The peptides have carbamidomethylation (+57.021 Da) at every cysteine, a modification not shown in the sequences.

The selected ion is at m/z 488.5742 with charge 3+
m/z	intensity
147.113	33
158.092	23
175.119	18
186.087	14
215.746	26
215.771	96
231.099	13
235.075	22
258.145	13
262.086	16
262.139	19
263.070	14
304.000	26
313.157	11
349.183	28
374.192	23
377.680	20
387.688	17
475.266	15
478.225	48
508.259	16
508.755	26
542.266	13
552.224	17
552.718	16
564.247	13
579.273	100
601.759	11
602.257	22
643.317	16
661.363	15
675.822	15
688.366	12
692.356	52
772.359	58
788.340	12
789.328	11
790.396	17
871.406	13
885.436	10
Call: QREQTEITESSR - 99%
Modified residues: none
Chemical formula: C57H98N20O25
Calculated monoisotopic mass: 1462.7012 Da
Share of listed intensity explained: 43%
Backbone bonds with an ion: 7 of 11
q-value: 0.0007
Protein: Zinc finger CCCH-type containing 13 (ZC3H13, A0AAA9TT40)
Position in protein: 948-959
Protein's organism: Bos taurus
Measured neutral mass: 1462.701 Da
Fragment matches: [(158.092, "y1-NH3"), (175.119, "y1"), (231.099, "TE internal"), (313.157, "b5-H2O 2+"), (349.183, "y3"), (377.680, "b6-H2O 2+"), (478.225, "y4"), (542.266, "b4"), (579.273, "y5"), (643.317, "b5"), (692.356, "y6"), (772.359, "b6"), (885.436, "b7")]

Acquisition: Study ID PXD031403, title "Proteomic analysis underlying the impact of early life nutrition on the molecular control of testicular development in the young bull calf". This one is from Bos taurus. Recorded for this sample: material: testes parenchyma. Digested with trypsin. Run on Q Exactive, fragmented with HCD.